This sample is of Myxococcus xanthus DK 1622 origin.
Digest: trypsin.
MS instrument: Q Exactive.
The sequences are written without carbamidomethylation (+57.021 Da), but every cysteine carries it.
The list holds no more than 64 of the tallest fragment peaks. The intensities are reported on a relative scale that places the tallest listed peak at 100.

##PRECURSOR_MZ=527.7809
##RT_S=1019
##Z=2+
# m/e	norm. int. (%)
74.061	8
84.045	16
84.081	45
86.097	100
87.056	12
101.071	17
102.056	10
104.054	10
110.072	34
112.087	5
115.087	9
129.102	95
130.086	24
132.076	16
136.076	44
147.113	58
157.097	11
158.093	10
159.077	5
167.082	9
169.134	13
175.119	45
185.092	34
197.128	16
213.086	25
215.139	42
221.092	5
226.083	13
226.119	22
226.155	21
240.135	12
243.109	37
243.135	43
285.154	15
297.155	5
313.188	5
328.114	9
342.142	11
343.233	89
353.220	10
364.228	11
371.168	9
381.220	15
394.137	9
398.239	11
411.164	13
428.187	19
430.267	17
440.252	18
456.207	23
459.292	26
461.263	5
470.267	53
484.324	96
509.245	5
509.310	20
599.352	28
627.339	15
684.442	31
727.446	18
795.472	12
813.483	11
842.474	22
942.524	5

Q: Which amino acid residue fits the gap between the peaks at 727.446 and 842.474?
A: gap=115.028; residue=aspartate (D); residue mass=115.027

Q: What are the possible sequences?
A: DPDKDPVLR - secure, 99%

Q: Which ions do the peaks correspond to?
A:
- imm. K-NH3, 84.081
- imm. L/I, 86.097
- imm. R-NH3, 112.087
- y1-NH3, 158.093
- y1, 175.119
- a2, 185.092
- b2, 213.086
- b3, 328.114
- y6^2, 364.228
- int. KDPV, 440.252
- b4, 456.207
- y8-H2O^2, 461.263
- y8^2, 470.267
- y4, 484.324
- y5, 599.352
- y6, 727.446
- y7, 842.474